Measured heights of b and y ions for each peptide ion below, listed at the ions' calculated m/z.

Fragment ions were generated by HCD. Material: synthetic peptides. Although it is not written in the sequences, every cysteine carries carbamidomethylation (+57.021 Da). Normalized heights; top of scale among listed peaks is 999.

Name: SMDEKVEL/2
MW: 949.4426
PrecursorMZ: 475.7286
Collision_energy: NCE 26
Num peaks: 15
132.102 164 y1+
219.080 273 b2+
261.145 19 y2+
334.107 66 b3+
360.213 13 y3+
410.181 20 b7++
432.213 94 y7++
463.149 36 b4+
488.308 86 y4+
591.244 28 b5+
617.350 150 y5+
690.313 97 b6+
732.377 999 y6+
819.355 173 b7+
863.418 38 y7+

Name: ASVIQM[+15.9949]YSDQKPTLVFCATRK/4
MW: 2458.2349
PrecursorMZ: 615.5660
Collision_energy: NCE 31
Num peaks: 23
147.113 418 y1+
159.076 441 b2+
258.145 490 b3+
318.168 125 y5++
371.229 155 b4+
391.703 306 y6++
441.237 162 y7++
475.299 298 y4+
596.829 808 y10++
605.314 311 y15+++
635.329 592 y5+
654.326 551 y16+++
660.876 180 y11++
697.012 670 y17+++
724.906 170 y12++
734.706 338 y18+++
782.398 999 y6+
825.935 552 y14++
881.466 359 y7+
907.467 629 y15++
980.985 609 y16++
1045.014 223 y17++
1192.651 262 y10+

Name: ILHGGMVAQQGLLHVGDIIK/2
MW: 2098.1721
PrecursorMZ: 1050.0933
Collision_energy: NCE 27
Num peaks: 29
364.234 265 b3+
373.281 107 y3+
421.256 88 b4+
545.329 211 y5+
609.318 150 b6+
644.398 164 y6+
708.386 224 b7+
779.423 91 b8+
781.457 220 y7+
863.956 254 b17++
868.480 216 y17++
894.541 83 y8+
907.482 132 b9+
920.499 434 b18++
937.009 999 y18++
977.041 368 b19++
993.551 98 y19++
1035.540 96 b10+
1064.646 122 y10+
1192.705 75 y11+
1205.646 104 b12+
1318.730 70 b13+
1320.763 96 y12+
1391.801 242 y13+
1455.789 92 b14+
1490.869 98 y14+
1678.931 90 y16+
1726.906 61 b17+
1735.952 142 y17+

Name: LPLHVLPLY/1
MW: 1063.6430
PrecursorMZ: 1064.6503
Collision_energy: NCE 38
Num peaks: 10
182.081 124 y1+
211.144 430 b2+
295.165 47 y2+
324.228 117 b3+
392.218 257 y3+
461.287 999 b4+
505.302 54 y4+
560.355 746 b5+
673.440 85 b6+
741.429 18 y6+